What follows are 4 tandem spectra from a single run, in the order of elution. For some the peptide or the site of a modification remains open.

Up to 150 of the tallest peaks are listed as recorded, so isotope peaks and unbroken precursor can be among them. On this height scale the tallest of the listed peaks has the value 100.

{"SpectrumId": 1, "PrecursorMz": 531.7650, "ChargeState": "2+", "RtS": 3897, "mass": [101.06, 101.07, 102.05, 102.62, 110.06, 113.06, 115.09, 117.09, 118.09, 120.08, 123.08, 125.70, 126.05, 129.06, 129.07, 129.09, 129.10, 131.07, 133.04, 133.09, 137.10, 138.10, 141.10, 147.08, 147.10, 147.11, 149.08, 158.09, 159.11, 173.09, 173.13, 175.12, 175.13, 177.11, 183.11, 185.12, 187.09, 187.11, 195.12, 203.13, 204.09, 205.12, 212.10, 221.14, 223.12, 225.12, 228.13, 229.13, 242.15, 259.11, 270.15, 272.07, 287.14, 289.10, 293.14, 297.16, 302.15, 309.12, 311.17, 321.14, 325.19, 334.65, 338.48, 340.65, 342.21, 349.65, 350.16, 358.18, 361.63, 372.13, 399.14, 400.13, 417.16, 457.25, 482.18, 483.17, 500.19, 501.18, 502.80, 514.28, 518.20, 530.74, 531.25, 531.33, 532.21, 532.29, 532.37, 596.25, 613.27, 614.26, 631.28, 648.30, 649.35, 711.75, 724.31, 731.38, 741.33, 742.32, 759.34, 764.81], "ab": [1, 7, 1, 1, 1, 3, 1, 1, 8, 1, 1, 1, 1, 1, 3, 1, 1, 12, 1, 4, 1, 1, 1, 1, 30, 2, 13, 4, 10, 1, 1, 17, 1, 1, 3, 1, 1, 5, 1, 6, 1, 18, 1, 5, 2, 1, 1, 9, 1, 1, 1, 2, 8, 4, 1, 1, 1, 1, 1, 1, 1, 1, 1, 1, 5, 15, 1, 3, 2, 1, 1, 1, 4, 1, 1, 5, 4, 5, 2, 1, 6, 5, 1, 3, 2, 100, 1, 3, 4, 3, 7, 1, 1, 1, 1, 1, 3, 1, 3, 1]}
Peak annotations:
118.09,y1 +V
205.12,y2 +S
289.10,b2 +QC(cam)
417.16,b3 +Q
518.20,b4 +T
631.28,b5 +L
759.34,b6 +Q
187.11,y2-H2O
272.07,b2-NH3
399.14,b3-H2O
400.13,b3-NH3
500.19,b4-H2O
501.18,b4-NH3
613.27,b5-H2O
614.26,b5-NH3
741.33,b6-H2O
101.07,a1
133.04,imm. C(cam)
Likeliest peptide: QC(cam)QTLQVSV, 99%
Cleavages seen: 7 of 8 | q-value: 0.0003 | Stretches of unproven order: Q1-C2

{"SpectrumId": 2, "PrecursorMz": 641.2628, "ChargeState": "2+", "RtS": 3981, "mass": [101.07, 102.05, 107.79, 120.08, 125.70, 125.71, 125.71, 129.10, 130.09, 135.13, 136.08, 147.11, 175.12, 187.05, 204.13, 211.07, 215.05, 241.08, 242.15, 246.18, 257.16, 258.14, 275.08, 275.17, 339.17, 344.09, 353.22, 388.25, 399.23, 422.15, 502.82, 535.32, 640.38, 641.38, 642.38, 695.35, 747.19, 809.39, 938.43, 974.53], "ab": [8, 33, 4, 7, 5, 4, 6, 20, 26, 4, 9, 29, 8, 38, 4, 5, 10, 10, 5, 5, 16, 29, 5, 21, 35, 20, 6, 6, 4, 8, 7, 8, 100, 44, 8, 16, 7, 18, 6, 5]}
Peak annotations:
147.11,y1 +K
275.17,y2 +Q
388.25,y3 +I
535.32,y4 +F
695.35,y5 +C(cam)
809.39,y6 +N
938.43,y7 +E
215.05,b2 +C(pyrocam)A
344.09,b3 +E
747.19,b6 +ENC(cam)
129.10,y1-H2O
130.09,y1-NH3
257.16,y2-H2O
258.14,y2-NH3
187.05,a2
242.15,int IQ
275.08,int NC(cam)
422.15,int NC(cam)F
101.07,imm. Q
102.05,imm. E
120.08,imm. F
Likeliest peptide: C(pyrocam)AEENC(cam)FIQK, 75%

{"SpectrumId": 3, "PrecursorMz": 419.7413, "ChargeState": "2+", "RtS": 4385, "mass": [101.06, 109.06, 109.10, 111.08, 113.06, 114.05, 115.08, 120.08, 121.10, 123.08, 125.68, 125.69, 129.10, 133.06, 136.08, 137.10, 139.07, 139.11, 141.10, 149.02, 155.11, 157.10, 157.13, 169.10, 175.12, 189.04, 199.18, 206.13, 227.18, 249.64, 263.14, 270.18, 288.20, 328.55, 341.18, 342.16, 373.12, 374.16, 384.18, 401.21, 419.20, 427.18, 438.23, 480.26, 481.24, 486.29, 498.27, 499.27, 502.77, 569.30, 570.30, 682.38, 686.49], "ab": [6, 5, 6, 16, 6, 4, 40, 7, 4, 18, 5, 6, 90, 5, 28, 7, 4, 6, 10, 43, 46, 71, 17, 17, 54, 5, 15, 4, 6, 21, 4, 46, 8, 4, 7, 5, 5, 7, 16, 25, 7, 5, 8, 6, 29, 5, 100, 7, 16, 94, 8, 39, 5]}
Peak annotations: nothing assigned
Likeliest peptide: unidentified

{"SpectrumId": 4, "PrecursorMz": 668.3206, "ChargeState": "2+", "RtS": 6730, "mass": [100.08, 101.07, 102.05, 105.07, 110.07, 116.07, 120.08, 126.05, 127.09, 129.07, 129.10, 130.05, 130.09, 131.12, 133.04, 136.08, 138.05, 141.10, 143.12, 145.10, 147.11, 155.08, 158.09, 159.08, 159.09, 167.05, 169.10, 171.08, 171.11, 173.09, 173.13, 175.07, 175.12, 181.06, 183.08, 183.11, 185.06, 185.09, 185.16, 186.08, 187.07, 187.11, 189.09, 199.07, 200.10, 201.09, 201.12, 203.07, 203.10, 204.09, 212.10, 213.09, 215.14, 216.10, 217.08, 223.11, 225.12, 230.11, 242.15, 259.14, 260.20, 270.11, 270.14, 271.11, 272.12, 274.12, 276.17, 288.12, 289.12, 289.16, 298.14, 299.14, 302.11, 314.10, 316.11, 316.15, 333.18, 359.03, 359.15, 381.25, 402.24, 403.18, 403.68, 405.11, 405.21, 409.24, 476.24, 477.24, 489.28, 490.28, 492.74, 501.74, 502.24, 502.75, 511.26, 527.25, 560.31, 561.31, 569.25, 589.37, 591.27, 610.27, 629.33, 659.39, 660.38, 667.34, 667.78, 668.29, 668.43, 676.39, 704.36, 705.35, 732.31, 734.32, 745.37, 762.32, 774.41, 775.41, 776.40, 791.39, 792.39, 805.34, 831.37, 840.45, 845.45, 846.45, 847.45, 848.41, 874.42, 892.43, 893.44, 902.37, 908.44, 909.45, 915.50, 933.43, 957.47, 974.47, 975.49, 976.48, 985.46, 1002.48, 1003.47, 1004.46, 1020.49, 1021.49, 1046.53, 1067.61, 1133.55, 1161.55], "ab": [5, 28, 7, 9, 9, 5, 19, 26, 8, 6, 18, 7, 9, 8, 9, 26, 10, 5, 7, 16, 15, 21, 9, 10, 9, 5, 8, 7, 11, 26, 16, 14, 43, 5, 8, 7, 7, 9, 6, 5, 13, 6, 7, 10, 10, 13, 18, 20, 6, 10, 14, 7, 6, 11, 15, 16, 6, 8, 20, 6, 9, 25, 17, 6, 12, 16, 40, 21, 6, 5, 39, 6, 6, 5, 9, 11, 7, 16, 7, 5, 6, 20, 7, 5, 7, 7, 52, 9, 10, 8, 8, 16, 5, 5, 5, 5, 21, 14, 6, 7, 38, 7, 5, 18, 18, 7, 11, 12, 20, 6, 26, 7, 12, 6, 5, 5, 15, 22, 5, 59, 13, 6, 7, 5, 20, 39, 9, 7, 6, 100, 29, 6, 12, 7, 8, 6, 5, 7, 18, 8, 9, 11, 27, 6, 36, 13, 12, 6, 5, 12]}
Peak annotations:
175.12,y1 +R
276.17,y2 +T
405.21,y3 +E
476.24,y4 +A
591.27,y5 +D
704.36,y6 +L
791.39,y7 +S
892.43,y8 +T
1020.49,y9 +Q
203.07,b2 +DS
316.15,b3 +L
745.37,b7
158.09,y1-NH3
259.14,y2-NH3
874.42,y8-H2O
1002.48,y9-H2O
1003.47,y9-NH3
501.74,y9-H2O++
185.06,b2-H2O
298.14,b3-H2O
527.25,b5-H2O
175.07,a2
316.11,int DAE
101.07,imm. Q
102.05,imm. E
477.24,y4 13C
502.24,y9-H2O++ 13C
792.39,y7 13C
893.44,y8 13C
1021.49,y9 13C
Likeliest peptide: DSLQTSLDAETR, 99%
Cleavages seen: 10 of 11 | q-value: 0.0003 | Stretches of unproven order: D1-S2

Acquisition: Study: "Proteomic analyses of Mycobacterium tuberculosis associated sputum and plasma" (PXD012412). Organisms in this study: Mycobacterium tuberculosis and Homo sapiens. Digestion: trypsin. For these measurements the instrument was Q Exactive and fragmentation was done by HCD.